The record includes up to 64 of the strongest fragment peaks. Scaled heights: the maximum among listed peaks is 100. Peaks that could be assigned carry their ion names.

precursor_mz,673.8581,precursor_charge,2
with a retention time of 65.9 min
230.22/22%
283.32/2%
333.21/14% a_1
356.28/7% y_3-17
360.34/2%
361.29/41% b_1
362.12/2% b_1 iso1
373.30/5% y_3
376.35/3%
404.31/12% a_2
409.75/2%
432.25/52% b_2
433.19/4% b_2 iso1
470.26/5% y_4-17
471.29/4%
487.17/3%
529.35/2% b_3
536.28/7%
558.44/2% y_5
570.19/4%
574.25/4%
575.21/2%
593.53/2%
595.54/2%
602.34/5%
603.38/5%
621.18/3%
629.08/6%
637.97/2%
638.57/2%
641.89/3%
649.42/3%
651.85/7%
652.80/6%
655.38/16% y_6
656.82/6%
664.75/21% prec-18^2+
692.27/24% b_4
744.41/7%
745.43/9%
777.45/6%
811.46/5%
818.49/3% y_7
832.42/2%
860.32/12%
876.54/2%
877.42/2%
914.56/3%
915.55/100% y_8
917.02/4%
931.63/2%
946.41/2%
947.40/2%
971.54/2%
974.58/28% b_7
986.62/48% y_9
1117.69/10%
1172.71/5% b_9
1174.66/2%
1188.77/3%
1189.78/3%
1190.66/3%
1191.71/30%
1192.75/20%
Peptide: [+229.1629]-MAPYPANPTR (99%)
Calculated mass: 1345.7015 Da
Mass error: +0.1 ppm
Share of listed intensity explained: 62%
Bonds covered: 7 of 9
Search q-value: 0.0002
Protein: Dead deah box helicase (PAPYR_3135, A0ABQ8UQE9)
Residues: 3094-3103
Organism: Paratrimastix pyriformis
Neutral mass: 1345.702 Da
Residues the ladder does not order: A6-N7, P8-T9

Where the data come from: Source species: Paratrimastix pyriformis. Conditions of this sample: material: cells; tmt channels: differential centrifugation subcellular fractions (LOPIT). Protease: trypsin. Setup: Orbitrap Fusion, CID. MS2 resolution: low (0.5 m/z tolerance).